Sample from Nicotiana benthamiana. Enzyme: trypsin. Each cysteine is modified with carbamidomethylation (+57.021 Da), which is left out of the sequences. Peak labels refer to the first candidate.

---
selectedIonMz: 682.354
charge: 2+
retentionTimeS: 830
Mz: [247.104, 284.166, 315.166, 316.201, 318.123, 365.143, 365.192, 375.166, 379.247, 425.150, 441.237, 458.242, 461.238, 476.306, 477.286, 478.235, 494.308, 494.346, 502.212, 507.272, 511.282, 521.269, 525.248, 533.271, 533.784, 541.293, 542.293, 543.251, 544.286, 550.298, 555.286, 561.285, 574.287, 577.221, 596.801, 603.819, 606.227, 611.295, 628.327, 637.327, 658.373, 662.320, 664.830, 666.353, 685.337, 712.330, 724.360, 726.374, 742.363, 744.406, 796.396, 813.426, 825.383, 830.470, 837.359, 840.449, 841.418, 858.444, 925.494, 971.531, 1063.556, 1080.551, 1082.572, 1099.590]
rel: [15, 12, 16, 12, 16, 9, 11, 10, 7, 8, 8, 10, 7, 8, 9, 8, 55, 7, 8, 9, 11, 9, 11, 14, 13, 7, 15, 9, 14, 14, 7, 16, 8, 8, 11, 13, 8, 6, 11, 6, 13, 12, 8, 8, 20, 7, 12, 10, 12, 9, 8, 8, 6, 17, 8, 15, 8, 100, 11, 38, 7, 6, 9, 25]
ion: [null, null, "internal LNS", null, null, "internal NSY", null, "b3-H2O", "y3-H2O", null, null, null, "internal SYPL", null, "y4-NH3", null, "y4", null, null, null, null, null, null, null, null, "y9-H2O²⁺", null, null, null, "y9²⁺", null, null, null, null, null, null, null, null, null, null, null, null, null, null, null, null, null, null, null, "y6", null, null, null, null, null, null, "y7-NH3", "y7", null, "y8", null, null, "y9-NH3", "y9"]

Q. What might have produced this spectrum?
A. YTQLNSYPLHK (very high)

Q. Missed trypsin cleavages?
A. No site was missed.